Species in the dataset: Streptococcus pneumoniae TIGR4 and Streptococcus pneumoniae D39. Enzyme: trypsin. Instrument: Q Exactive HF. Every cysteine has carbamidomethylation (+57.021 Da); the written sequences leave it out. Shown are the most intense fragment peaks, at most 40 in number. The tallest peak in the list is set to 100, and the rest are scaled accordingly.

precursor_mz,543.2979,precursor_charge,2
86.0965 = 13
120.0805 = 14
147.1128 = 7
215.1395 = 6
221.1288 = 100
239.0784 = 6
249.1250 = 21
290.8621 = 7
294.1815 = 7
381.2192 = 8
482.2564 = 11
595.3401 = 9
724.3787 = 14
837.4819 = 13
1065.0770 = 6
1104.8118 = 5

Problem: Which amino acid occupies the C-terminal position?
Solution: It is lysine (K).

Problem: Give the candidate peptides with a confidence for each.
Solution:
* TFIELTSFK: secure, 99%

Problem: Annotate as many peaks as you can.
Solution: imm(L/I) at 86.0965, imm(F) at 120.0805, y1 at 147.1128, int(LT) at 215.1395, a2 at 221.1288, b2 at 249.1250, y2 at 294.1815, y3 at 381.2192, y4 at 482.2564, y5 at 595.3401, y6 at 724.3787, y7 at 837.4819

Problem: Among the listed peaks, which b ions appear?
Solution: b2.